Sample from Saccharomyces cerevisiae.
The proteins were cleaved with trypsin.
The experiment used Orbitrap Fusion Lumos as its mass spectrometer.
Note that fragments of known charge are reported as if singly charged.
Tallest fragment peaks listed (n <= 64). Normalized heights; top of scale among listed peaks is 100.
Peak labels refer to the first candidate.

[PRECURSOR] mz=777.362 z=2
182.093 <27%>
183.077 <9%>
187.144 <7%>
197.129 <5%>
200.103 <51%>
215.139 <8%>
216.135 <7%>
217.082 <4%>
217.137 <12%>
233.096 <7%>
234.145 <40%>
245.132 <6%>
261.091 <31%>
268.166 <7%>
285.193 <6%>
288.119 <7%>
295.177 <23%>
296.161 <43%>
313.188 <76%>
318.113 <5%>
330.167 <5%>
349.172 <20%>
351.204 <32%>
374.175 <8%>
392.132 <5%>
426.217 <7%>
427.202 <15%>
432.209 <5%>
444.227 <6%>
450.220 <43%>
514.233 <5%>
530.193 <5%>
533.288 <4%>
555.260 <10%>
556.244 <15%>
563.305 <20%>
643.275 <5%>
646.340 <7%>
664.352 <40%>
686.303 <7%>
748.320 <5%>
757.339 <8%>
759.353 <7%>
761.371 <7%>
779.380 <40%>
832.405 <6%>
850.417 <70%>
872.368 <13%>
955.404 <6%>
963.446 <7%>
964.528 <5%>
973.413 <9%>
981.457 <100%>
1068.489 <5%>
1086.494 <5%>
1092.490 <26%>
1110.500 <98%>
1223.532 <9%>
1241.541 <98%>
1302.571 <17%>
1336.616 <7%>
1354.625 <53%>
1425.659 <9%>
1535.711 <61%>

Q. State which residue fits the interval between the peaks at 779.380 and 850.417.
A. Between the peaks lies a gap of 71.037, matching alanine (A), for which the residue mass is 71.037.

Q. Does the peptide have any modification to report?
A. Modifications to report: none.

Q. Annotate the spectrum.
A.
ion	m/z
y2 +SK	234.145
y3 +D	349.172
y4 +T	450.220
y5 +L	563.305
y6 +T	664.352
y7 +D	779.380
y8 +A	850.417
y9 +M	981.457
y10 +E	1110.500
y11 +M	1241.541
y12 +L	1354.625
y13 +A	1425.659
b2 +QA	200.103
b3 +L	313.188
b4 +M	444.227
y2-H2O	216.135
y4-H2O	432.209
y6-H2O	646.340
y7-H2O	761.371
y8-H2O	832.405
y9-H2O	963.446
y10-H2O	1092.490
y11-H2O	1223.532
y12-H2O	1336.616
b2-H2O	182.093
b2-NH3	183.077
b3-H2O	295.177
b3-NH3	296.161
b4-H2O	426.217
b4-NH3	427.202
b5-H2O	555.260
b5-NH3	556.244
b6-H2O	686.303
b7-H2O	757.339
b8-H2O	872.368
b9-H2O	973.413
b10-H2O	1086.494
b12-H2O	1302.571
a3	285.193
int(TL-CO)	187.144
int(TL-H2O)	197.129
int(TL)	215.139
int(DT)	217.082
int(LM-CO)	217.137
int(ME-CO)	233.096
int(LM)	245.132
int(ME)	261.091
int(ADT)	288.119
int(MAD)	318.113
int(DTL)	330.167
int(LME)	374.175
int(MEM)	392.132

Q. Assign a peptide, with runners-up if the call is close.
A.
#1 QALMEMADTLTDSK, probability 99%

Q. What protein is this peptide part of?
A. CCR4-Not complex 3'-5'-exoribonuclease subunit Ccr4 (CCR4, P31384), residues 245 to 258.

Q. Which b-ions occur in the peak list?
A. b2, b3 and b4.